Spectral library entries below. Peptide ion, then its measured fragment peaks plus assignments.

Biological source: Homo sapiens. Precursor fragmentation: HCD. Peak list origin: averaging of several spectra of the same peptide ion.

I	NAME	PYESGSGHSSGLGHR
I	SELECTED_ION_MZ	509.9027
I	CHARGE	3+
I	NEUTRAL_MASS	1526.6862
idx	m/e	RA	ion
1	110.072	796	imm(H)
2	116.071	45
3	120.081	42
4	127.087	34
5	129.102	66
6	136.076	503	imm(Y)
7	145.061	55	int SG
8	147.076	31
9	155.081	31
10	158.092	38	y1-NH3
11	167.093	103	int GH-CO
12	171.076	32
13	175.119	432	y1
14	189.087	58	int ES-CO
15	195.088	95	int GH
16	199.071	35	int ES-H2O
17	217.081	32	int ES
18	225.098	40	int HS
19	233.128	999	a2
20	261.123	276	b2
21	265.118	170	int YE-CO
22	293.113	105	int YE
23	312.179	45	y2
24	369.199	156	y3
25	390.165	68	b3
26	394.172	102
27	398.178	56
28	408.166	79	b8++
29	416.712	76	y8-H2O++
30	425.718	143	y8++
31	426.167	40
32	426.225	40	y8++ isotope
33	454.228	65	y9++
34	482.284	45	y4
35	492.259	31
36	497.745	66	y10++
37	517.250	59	y11-H2O++
38	526.255	141	y11++
39	527.220	38
40	537.205	39
41	539.307	184	y5
42	555.218	43
43	560.766	151	y12-H2O++
44	569.771	387	y12++
45	607.277	41
46	616.281	139
47	625.288	304	y13-H2O++
48	626.340	376	y6
49	634.292	251	y13++
50	642.252	31
51	690.285	40
52	695.357	54	y7-H2O
53	696.348	49	y7-NH3
54	697.814	38
55	706.819	116	y14-H2O++
56	713.369	741	y7
57	715.824	284	y14++
58	742.349	28
59	829.386	39
60	850.425	106	y8
61	907.448	109	y9
62	994.479	35	y10
63	1051.500	54	y11
64	1138.532	105	y12
How sure: 0.99

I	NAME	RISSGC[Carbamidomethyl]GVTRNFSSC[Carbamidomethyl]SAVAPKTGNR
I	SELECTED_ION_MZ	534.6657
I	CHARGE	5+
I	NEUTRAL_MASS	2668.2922
idx	m/e	RA	ion
1	116.018	251
2	120.082	295	imm(F)
3	129.104	252
4	133.044	591	imm(C(cam))
5	143.119	50	int AV-CO
6	171.114	63	int AV
7	175.121	140	y1
8	178.055	216
9	179.049	63
10	210.027	93
11	226.157	97	int PK
12	242.140	151	b5-H2O++
13	248.073	85	int SC[Carbamidomethyl]
14	258.148	102	int GVT
15	259.654	93
16	285.654	123
17	299.069	163
18	304.022	85
19	314.168	106
20	319.108	64	int C[Carbamidomethyl]SA
21	336.694	380	y6++
22	357.226	58	b3
23	372.214	231	y7++
24	388.130	47
25	421.748	130	y8++
26	426.247	153	b4-H2O
27	444.258	153	b4
28	447.233	188	y4
29	457.266	163	y9++
30	473.285	96	a5
31	500.783	389	y10++
32	501.281	769	b5
33	515.061	790
34	518.307	333
35	519.319	95
36	537.779	48	b10++
37	570.302	95
38	575.328	97	y5
39	580.799	252	y11++
40	594.801	428	b11++
41	606.303	73
42	612.638	58
43	618.309	320	y17+++
44	624.314	273	y12++
45	651.332	105	y18+++
46	654.338	123
47	661.310	136	b6
48	664.335	72
49	667.830	73	y13++
50	668.335	246	b12++
51	670.340	439	y19+++
52	672.381	999	y6
53	690.338	86	a7
54	702.847	127	b13-H2O++
55	711.853	180	b13++
56	718.334	452	b7
57	741.370	105	y14++
58	743.419	526	y7
59	746.361	122	b14-H2O++
60	755.369	115	b14++
61	842.486	179	y8
62	913.523	75	y9
63	1000.556	70	y10
64	1011.435	58
How sure: 0.99